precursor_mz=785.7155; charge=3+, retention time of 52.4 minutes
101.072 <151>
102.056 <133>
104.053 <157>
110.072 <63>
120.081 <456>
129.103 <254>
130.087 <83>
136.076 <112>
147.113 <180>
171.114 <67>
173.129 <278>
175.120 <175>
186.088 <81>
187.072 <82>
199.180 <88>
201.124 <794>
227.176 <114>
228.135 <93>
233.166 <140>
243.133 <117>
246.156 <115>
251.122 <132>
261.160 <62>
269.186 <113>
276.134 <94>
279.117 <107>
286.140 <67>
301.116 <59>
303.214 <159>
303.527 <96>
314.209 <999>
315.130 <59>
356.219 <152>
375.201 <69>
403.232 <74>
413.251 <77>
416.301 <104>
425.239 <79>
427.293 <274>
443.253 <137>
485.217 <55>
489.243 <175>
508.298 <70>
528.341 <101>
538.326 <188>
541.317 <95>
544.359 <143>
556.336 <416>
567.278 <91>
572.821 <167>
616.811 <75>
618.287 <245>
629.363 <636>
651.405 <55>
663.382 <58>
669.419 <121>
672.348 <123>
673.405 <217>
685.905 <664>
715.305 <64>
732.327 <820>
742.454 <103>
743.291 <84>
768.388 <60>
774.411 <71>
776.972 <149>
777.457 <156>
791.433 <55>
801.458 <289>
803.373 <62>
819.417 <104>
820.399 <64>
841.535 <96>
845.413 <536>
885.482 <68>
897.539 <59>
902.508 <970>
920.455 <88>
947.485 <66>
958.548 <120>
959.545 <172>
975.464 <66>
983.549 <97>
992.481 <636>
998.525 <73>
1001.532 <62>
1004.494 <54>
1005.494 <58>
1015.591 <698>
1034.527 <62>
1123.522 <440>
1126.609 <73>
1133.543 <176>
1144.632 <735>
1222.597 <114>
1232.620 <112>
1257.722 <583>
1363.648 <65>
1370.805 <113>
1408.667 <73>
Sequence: ANKVQMFQGEVMFINENEAR [firm]
Modified residues: none
Formula: C101H159N29O32S2
Bonds covered: 17 of 19
Annotation:
mz,ion
101.072,imm Q
102.056,imm E
104.053,imm M
120.081,imm F
175.120,y1
186.088,b2
246.156,y2
286.140,internal GEV
315.130,internal QGE
375.201,y3
413.251,b4
489.243,y4
541.317,b5
567.278,b10(2+)
616.811,b11(2+)
618.287,y5
672.348,b6
715.305,y6-NH3
732.327,y6
819.417,b7
845.413,y7
947.485,b8
975.464,y8-NH3
992.481,y8
1004.494,b9
1005.494,b9 isotope
1123.522,y9
1133.543,b10
1222.597,y10
1232.620,b11
1363.648,b12
1408.667,y12

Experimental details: Derived from Cohnella sp. Conditions of this sample: strain: 56 VKM B-36720; genome: JAZDQE000000000; material: culture supernatant (secretome); extract: in-gel tryptic digest. Proteolysis was carried out with trypsin. These are HCD spectra acquired on Q Exactive HF.